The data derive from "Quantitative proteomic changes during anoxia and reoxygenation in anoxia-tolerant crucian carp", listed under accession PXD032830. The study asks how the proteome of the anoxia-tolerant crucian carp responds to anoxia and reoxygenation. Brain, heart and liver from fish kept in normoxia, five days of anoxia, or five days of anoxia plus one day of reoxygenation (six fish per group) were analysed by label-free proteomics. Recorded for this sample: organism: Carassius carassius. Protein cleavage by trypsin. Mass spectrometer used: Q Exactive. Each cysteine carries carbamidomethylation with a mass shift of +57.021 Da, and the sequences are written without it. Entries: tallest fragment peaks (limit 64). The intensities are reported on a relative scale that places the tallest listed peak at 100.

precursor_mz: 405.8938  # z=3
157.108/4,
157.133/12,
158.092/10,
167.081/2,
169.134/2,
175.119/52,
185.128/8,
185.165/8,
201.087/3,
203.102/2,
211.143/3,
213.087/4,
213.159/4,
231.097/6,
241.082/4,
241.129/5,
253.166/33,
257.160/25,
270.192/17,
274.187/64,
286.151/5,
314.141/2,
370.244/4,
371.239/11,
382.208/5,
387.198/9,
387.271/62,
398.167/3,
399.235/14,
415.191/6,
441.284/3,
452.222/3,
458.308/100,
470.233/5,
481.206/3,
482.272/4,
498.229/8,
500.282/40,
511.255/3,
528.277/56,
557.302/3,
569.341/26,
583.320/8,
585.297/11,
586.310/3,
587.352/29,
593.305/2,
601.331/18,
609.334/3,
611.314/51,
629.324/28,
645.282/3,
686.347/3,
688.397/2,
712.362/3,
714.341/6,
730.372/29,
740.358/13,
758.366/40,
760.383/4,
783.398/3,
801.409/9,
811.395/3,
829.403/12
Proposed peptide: IREETEAIVR
P(correct): 99%
Formula: C51H90N16O18 | Theoretical neutral mass: 1214.6619 Da | Bond coverage: 8 of 9 | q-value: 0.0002 | Observed mass: 1214.660 Da
Marked peaks: 157.108 [y1-18], 157.133 [internal AI-28], 158.092 [y1-17], 175.119 [y1], 185.128 [internal AI], 185.165 [internal IV-28], 201.087 [internal EA], 203.102 [internal ET-28], 213.087 [internal ET-18], 213.159 [internal IV], 231.097 [internal ET], 253.166 [b2-17], 257.160 [y2-17], 270.192 [b2], 274.187 [y2], 286.151 [internal RE], 370.244 [y3-17], 371.239 [a3], 382.208 [b3-17], 387.271 [y3], 399.235 [b3], 415.191 [internal REE], 441.284 [y4-17], 458.308 [y4], 500.282 [a4], 511.255 [b4-17], 528.277 [b4], 569.341 [y5-18], 587.352 [y5], 601.331 [a5], 611.314 [b5-18], 629.324 [b5], 688.397 [y6], 730.372 [a6], 740.358 [b6-18], 758.366 [b6], 801.409 [a7], 811.395 [b7-18], 829.403 [b7]